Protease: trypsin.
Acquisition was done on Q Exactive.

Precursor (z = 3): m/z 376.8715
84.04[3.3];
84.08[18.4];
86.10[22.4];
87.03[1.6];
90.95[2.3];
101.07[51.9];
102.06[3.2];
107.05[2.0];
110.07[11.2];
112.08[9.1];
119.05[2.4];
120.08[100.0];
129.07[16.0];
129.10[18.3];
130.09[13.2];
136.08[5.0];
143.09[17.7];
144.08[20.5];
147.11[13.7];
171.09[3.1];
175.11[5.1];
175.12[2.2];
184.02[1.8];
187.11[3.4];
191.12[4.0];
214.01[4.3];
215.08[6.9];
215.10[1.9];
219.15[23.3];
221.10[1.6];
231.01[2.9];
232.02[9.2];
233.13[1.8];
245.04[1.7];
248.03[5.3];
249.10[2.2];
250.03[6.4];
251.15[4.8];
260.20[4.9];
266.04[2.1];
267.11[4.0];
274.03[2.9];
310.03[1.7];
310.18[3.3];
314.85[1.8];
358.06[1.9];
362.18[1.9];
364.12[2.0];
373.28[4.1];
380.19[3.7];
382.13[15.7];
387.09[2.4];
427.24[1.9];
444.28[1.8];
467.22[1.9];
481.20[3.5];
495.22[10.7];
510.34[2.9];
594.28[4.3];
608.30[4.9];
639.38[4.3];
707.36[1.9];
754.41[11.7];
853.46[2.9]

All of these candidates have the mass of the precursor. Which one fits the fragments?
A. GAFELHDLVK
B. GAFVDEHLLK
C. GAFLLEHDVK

B fits best.

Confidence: 99%
Ion assignments: 84.04 [imm E-H2O]; 84.08 [imm K-NH3]; 86.10 [imm L/I]; 101.07 [a2]; 102.06 [imm E]; 110.07 [imm H]; 120.08 [imm F]; 129.07 [b2]; 129.10 [y1-H2O]; 130.09 [y1-NH3]; 147.11 [y1]; 187.11 [int. VD-CO]; 215.10 [int. VD]; 249.10 [int. EH-H2O]; 251.15 [int. HL]; 260.20 [y2]; 267.11 [int. EH]; 364.12 [int. DEH-H2O]; 373.28 [y3]; 380.19 [int. EHL]; 382.13 [int. DEH]; 427.24 [y7²⁺]; 481.20 [int. VDEH]; 495.22 [int. DEHL]; 510.34 [y4]; 639.38 [y5]; 754.41 [y6]; 853.46 [y7]